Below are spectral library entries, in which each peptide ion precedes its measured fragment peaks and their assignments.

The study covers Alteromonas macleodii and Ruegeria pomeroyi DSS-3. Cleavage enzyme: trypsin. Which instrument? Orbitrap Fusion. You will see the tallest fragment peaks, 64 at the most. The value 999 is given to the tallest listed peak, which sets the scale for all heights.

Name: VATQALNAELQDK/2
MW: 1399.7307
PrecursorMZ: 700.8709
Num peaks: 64
155.08 122
157.10 145
159.08 128
171.11 581 b(2)+
175.12 371
186.09 127
187.07 338
195.08 138
200.10 123
212.10 277
230.11 746
240.10 122
244.13 178
254.15 130 b(3)-H2O+
258.11 999
262.14 332 y(2)+
271.18 129
272.13 129
272.16 126 b(3)+
283.14 461 internal ATQ-H2O
284.12 217
299.17 133 internal ALN
301.15 629 internal ATQ
311.13 163
327.13 124
329.14 484
354.18 139
355.16 155
372.19 497 y(3)-H2O+
373.17 273 y(3)-NH3+
390.20 376 y(3)+
398.17 239
400.17 136
401.17 167
406.19 139
469.20 146
470.24 109
471.26 147 b(5)+
477.22 189
487.26 569
500.23 112
503.28 430 y(4)+
556.29 188 y(10)-H2O++
574.29 467
632.32 252 y(5)+
640.28 373
703.36 399 y(6)+
737.35 551
771.33 354
774.35 141
800.38 131 y(7)-NH3+
817.40 842 y(7)+
842.36 620
888.41 135
913.40 377
915.40 110
930.49 797 y(8)+
1000.43 707
1001.54 821
1071.47 481
1112.56 213 y(10)-NH3+
1129.58 181 y(10)+
1142.52 122
1230.63 159 y(11)+
Certainty: 99%